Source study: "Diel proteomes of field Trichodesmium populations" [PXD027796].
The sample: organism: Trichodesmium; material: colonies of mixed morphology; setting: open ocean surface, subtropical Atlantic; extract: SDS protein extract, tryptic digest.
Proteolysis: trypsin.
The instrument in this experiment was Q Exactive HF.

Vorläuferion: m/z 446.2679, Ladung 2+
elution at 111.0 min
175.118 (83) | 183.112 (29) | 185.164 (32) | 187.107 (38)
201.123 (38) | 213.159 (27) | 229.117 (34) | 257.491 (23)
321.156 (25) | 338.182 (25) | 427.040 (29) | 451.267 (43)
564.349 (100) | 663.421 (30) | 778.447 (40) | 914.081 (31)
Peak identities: y(4) = 564.35 | y(1) = 175.12 | y(3) = 451.27 | y(6) = 778.45 | a(2) = 201.12 | b(2) = 229.12 | int. VI-CO = 185.16 | y(5) = 663.42 | int. VI = 213.16 | y(2)-NH3 = 321.16 | y(2) = 338.18
Candidate peptides:
1. LDVIIYR - 98%
Mods: none
Calculated monoisotopic mass: 890.5226 Da
Precursor mass error: -1.5 ppm
Matched intensity: 76%
Cleavages seen: 6 of 6
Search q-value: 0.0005
Observed mass: 890.521 Da